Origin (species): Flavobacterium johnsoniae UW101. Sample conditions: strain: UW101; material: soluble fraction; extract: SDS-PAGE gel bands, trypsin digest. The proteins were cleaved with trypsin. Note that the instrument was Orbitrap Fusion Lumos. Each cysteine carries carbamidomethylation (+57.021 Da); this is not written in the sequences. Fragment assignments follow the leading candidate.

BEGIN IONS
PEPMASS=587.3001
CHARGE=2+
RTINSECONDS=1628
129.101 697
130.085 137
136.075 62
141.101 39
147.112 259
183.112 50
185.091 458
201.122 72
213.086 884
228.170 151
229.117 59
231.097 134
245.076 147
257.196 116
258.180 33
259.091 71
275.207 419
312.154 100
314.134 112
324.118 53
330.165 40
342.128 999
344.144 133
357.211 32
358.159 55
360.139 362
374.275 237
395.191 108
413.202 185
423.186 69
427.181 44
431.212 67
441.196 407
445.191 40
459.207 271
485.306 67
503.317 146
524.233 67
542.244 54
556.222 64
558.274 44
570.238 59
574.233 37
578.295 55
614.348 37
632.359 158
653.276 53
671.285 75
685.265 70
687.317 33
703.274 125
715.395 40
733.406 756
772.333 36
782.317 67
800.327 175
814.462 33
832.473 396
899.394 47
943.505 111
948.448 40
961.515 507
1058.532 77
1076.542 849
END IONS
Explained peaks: y(1)-H2O (129.10), y(1)-NH3 (130.09), y(1) (147.11), internal VT-H2O (183.11), a(2) (185.09), internal VT (201.12), b(2) (213.09), internal VK (228.17), internal EV (229.12), internal TE (231.10), internal DE (245.08), y(2)-H2O (257.20), y(2)-NH3 (258.18), internal EE (259.09), y(2) (275.21), internal EVT-H2O (312.15), a(3) (314.13), b(3)-H2O (324.12), internal EVT (330.17), b(3) (342.13), internal DEV (344.14), internal EVK (357.21), internal EEV (358.16), internal TEE (360.14), y(3) (374.28), a(4) (413.20), b(4)-H2O (423.19), b(4) (441.20), internal DEVT (445.19), internal EVTE (459.21), y(4)-H2O (485.31), y(4) (503.32), b(5)-H2O (524.23), b(5) (542.24), prec-H2O++ (578.30), y(5)-H2O (614.35), y(5) (632.36), b(6)-H2O (653.28), b(6) (671.29), y(6)-H2O (715.40), y(6) (733.41), a(7) (772.33), b(7)-H2O (782.32), b(7) (800.33), y(7)-H2O (814.46), y(7) (832.47), b(8) (899.39), y(8)-H2O (943.51), y(8) (961.52), y(9)-H2O (1058.53), y(9) (1076.54)
Best match: PDEVTEEVKK - firm
PTMs: none | Formula: C50H84N12O20 | Error: -5.8 ppm | Share of listed intensity explained: 93% | Bond coverage: 9 of 9 | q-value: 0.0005 | Protein: NADH-quinone oxidoreductase subunit F (nuoF, A5FKK2) | Position in protein: 39-48 | Precursor neutral mass: 1172.586 Da | Residues the ladder does not order: none